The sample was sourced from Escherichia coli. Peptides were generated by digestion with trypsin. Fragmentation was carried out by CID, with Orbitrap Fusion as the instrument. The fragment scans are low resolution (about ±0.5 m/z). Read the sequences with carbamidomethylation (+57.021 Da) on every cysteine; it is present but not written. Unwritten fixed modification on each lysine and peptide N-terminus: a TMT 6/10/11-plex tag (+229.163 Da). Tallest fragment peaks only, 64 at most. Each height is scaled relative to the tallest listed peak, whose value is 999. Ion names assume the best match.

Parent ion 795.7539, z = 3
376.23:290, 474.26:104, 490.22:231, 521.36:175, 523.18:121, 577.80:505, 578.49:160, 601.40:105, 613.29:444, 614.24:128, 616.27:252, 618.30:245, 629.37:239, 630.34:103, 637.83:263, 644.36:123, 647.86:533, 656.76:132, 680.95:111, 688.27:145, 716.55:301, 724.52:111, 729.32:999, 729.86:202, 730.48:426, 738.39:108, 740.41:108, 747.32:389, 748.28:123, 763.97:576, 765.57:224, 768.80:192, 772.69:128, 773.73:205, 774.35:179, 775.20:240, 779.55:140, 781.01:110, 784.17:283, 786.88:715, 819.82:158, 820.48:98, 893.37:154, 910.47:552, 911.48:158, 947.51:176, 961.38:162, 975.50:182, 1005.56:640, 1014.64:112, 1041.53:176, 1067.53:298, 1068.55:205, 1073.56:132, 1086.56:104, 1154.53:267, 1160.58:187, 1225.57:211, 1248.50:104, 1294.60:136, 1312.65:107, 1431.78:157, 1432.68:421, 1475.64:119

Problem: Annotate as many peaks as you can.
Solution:
376.23 → y1 +K
490.22 → y2 +N
618.30 → y3 +Q
747.32 → y4 +E
910.47 → y5 +Y
1073.56 → y6 +Y
1160.58 → y7 +S
616.27 → y8 2+ +A
1014.64 → y15 2+
1041.53 → b7
1154.53 → b8 +I
577.80 → b8 2+
1225.57 → b9 +A
613.29 → b9 2+
1312.65 → b10 +S
656.76 → b10 2+
1475.64 → b11 +Y
738.39 → b11 2+
819.82 → b12 2+ +Y
1005.56 → b15 2+ +EQN
893.37 → y5-NH3
1294.60 → b10-H2O
647.86 → b10-H2O 2+
729.32 → b11-H2O 2+ or y4-H2O
748.28 → y4 13C
911.48 → y5 13C

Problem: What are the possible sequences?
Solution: QPVTEQEIASYYEQNK
Confidence: confident

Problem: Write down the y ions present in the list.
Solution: y1, y2, y3, y4, y5, y6, y7, y8 and y15.

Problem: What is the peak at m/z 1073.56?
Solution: m/z 1073.56, ion y6, the last 6 residues (YYEQNK), charge 1+.

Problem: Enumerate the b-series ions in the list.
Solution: b7, b8, b9, b10, b11, b12 and b15.

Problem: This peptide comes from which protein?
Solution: Periplasmic chaperone PpiD (ppiD, P0ADY1), residues 207 to 222.